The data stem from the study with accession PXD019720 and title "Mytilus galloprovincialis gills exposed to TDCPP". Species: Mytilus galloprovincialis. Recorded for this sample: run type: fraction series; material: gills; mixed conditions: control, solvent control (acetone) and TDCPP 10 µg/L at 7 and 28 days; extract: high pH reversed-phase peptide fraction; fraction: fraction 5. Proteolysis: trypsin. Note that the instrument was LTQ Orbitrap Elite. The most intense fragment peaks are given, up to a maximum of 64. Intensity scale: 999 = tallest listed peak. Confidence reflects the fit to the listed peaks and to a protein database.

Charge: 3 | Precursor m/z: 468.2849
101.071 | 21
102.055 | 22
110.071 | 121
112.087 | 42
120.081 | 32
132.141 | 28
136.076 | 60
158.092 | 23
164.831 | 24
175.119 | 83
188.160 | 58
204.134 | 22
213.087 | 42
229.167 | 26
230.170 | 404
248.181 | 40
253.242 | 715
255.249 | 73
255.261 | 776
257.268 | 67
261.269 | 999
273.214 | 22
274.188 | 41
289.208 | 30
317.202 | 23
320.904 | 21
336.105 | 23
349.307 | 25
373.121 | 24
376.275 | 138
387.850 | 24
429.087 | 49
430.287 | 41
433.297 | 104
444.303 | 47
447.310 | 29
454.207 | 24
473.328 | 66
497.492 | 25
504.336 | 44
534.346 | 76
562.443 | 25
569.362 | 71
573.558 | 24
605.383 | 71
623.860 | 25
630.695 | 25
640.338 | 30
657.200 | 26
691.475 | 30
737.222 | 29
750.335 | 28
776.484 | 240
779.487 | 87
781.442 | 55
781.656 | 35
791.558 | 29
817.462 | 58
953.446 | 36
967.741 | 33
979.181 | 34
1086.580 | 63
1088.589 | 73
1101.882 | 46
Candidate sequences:
1. [TMT6plex]-SIRPDATGK[TMT6plex], good, 90%
Mods: a TMT 6/10/11-plex tag on the N-terminus and a TMT 6/10/11-plex tag on K9; Error: -1.2 ppm; Matched intensity: 19%; Cleavages seen: 7 of 8; Protein: Uncharacterized protein (MGAL_10B064854, A0A8B6CSW2); Order not fixed by the main ion series: P4-D5
Identified fragments:
230.170,tag ion
376.275,y1
433.297,y2
534.346,y3
605.383,y4
569.362,b3-NH3
817.462,y6
781.442,b5-NH3
112.087,Imm-R-NH3
430.287,b2
289.208,a1
317.202,b1